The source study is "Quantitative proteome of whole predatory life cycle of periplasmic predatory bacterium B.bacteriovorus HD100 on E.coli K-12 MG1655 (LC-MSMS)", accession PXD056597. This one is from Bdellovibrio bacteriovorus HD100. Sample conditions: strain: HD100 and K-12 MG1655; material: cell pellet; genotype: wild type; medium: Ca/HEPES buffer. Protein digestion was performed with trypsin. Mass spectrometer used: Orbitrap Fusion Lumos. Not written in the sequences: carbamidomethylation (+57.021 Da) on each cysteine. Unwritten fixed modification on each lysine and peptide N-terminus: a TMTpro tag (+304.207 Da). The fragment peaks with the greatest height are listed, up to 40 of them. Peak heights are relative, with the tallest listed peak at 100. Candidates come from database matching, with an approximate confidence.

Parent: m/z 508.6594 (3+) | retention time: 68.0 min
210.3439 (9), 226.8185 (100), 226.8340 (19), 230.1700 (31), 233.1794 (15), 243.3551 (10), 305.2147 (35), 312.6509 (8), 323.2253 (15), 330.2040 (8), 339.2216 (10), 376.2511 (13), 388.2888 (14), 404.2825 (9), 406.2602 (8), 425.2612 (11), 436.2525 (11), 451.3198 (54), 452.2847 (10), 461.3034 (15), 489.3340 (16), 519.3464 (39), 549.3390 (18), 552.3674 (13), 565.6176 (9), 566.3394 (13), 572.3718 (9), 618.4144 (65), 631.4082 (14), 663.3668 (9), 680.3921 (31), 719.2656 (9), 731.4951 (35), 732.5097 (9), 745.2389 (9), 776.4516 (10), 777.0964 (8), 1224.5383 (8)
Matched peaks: 451.3198 [y1]; 566.3394 [y2]; 680.3921 [y3]; 406.2602 [b1]; 519.3464 [b2]; 618.4144 [b3]; 731.4951 [b4]; 663.3668 [y3-NH3]; 776.4516 [y4-NH3]; 305.2147 [intact tag]
Leading candidate: TIVIINDK [very high, 99%]
Mods: only the fixed ones | Elemental formula: C57[13C]14H124N12[15N]4O19 | Precursor error: -1.1 ppm | Intensity explained: 41% | Source protein: TolB protein (Bd0632, Q6MQ52) | Protein positions: 81-88 | Organism: Bdellovibrio bacteriovorus | Observed mass: 1522.956 Da